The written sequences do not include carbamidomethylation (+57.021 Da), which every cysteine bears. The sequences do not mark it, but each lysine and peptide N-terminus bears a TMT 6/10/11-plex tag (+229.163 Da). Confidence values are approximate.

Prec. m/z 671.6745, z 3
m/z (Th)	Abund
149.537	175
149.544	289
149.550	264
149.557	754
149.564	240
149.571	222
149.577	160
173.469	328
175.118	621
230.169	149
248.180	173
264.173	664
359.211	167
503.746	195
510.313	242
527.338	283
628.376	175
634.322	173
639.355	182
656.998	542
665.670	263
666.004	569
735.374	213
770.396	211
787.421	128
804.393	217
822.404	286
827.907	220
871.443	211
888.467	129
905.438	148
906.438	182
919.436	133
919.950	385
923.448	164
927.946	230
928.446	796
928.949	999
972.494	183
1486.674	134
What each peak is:
mz,ion
175.118,y1
527.338,y4
264.173,y4(2+)
787.421,y6
888.467,y7
827.907,y15(2+)
359.211,b1
634.322,b4
735.374,b5
822.404,b6
923.448,b7
1486.674,b12
919.950,b15(2+)
510.313,y4-NH3
639.355,y5-NH3
770.396,y6-NH3
871.443,y7-NH3
972.494,y8-NH3
804.393,b6-H2O
905.438,b7-H2O
665.670,precursor-H2O(3+)
666.004,precursor-NH3(3+)
230.169,cleaved tag
Proposed sequence: ESSTTSTTTTMEPVRR
Reliability: confident, 99%
Calculated mass: 2012.0047 Da | Precursor mass error: -1.5 ppm | Bonds covered: 9 of 15 | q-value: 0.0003 | Measured neutral mass: 2012.002 Da

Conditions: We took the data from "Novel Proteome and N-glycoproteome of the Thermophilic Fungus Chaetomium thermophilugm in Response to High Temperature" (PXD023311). Sampled organism(s): Thermochaetoides thermophila. Protein cleavage by trypsin. These are HCD spectra acquired on Q Exactive Plus.